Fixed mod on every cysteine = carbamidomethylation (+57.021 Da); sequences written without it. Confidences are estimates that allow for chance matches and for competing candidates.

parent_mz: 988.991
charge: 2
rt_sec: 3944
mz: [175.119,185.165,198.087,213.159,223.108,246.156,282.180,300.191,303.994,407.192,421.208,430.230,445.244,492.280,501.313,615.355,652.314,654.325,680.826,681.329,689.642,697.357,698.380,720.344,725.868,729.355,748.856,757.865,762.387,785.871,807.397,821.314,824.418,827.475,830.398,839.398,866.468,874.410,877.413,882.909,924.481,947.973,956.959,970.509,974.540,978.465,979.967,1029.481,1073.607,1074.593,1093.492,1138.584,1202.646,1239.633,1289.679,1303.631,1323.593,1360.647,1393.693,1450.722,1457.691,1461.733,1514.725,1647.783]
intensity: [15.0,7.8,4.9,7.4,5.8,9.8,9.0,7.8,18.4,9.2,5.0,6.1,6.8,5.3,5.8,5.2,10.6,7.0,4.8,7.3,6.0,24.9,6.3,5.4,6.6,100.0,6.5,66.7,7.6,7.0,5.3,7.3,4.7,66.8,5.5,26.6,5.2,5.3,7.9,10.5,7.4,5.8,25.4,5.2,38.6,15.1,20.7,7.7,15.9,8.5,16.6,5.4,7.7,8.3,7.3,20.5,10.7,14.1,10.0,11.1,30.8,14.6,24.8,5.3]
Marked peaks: 175.12 (y1), 185.17 (a2), 213.16 (b2), 246.16 (y2), 282.18 (b3-H2O), 300.19 (b3), 421.21 (LSYG internal), 445.24 (b4-H2O), 615.36 (y5), 652.31 (y11²⁺), 680.83 (y12²⁺), 681.33 (y12²⁺+i), 697.36 (y13-CH4SO²⁺), 720.34 (y13-H2O²⁺), 725.87 (y14-CH4SO²⁺), 729.36 (y13²⁺), 748.86 (y14-H2O²⁺), 757.87 (y14²⁺), 762.39 (y6), 807.40 (y15-CH4SO²⁺), 830.40 (y15-H2O²⁺), 839.40 (y15²⁺), 866.47 (b9-H2O), 877.41 (y7), 882.91 (y16²⁺), 978.47 (y8), 1093.49 (y9), 1239.63 (y11-CH4SO), 1303.63 (y11), 1360.65 (y12), 1450.72 (y14-CH4SO), 1457.69 (y13), 1514.73 (y14)
Plausible peptides: {"VLSYGPGPLDTDM[Oxidation]QQLAR": "almost certain"}
Mods: oxidation on M13 | Chemical formula: C85H137N23O29S | Theoretical neutral mass: 1975.9673 Da | Intensity explained: 59% | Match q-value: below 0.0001 | From protein: Sepiapterin reductase (SPR, Q17QK8) | Residues: 199-216 | Organism: Bos taurus | Observed mass: 1975.967 Da

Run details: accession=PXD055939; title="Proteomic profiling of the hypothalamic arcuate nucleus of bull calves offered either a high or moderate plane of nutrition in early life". The sample material stems from Bos taurus. Recorded for this sample: material: hypothalamic arcuate nucleus. Proteolytic enzyme: trypsin. Acquired on Q Exactive HF with HCD.